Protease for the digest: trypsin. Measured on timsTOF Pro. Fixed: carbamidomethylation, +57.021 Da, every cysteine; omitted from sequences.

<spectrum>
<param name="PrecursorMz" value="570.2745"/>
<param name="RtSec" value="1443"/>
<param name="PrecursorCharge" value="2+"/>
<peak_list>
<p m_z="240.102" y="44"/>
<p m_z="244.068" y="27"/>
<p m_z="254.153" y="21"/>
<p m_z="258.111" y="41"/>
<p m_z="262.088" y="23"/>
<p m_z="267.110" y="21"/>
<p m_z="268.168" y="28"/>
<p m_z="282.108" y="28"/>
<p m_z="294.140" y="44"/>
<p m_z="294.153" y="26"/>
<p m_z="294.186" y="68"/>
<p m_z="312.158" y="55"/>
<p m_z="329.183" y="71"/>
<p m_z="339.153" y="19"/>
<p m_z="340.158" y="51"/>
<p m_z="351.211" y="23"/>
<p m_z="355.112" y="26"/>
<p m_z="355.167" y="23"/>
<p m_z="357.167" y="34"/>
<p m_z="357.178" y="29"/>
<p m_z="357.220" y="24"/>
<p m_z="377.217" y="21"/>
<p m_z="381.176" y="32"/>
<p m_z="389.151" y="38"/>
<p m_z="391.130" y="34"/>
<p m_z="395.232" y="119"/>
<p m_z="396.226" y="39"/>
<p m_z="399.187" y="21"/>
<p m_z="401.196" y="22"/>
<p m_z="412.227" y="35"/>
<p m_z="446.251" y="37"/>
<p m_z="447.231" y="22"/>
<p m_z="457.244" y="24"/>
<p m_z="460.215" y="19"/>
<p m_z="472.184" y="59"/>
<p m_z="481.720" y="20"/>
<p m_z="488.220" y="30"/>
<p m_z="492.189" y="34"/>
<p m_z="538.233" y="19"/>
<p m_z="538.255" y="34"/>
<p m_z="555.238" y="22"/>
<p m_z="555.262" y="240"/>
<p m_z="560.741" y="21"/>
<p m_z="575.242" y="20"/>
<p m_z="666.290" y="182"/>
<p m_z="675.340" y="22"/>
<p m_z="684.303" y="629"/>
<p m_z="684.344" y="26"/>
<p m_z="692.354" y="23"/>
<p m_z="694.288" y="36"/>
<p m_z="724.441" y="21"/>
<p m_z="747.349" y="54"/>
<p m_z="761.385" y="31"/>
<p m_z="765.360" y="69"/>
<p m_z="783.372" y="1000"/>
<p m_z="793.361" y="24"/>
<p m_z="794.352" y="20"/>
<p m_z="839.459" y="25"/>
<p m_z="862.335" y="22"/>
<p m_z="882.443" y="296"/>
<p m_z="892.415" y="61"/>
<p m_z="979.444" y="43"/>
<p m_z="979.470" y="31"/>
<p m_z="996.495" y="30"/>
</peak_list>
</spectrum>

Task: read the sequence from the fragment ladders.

Neutral mass 1138.534 Da (precursor m/z 570.2745, 2+).

y series, read from the C-terminus, beginning at water plus a proton (19.018):
y2 294.186: +275.168 = possibly F + K
y3 395.232: +101.046 = T
y4 555.262: +160.030 = C(+57.02)
y5 684.303: +129.041 = E
y6 783.372: +99.069 = V
y7 882.443: +99.071 = V
y8 996.495: +114.052 = N
MH+ minus the last y ion: 143.05 = T with the terminal +42.01

From the N-terminus, the b series, with one proton (1.007) as its origin:
b2 258.111: +257.104 = possibly A + W, or E + Q
b3 357.178: +99.067 = V

What the steps support is [Acetyl]-TNVVECT{275.168}; they leave the rest open.

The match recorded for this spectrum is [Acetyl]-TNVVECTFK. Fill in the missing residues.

FK accounts for the 275.168 gap (calc. 275.163).
Calculated mass 1138.533 Da; observed 1138.534 Da.

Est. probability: 99%
What each peak is:
y2: 294.186
y3: 395.232
y4: 555.262
y5: 684.303
y6: 783.372
y7: 882.443
y8: 996.495
b2: 258.111
b3: 357.178
y3-H2O: 377.217
y4-NH3: 538.233
y5-H2O: 666.290
y6-H2O: 765.360
y8-NH3: 979.444
b2-H2O: 240.102
b3-NH3: 340.158
a3: 329.183
int. CT: 262.088
int. VEC: 389.151
int. ECT: 391.130
int. VVEC: 488.220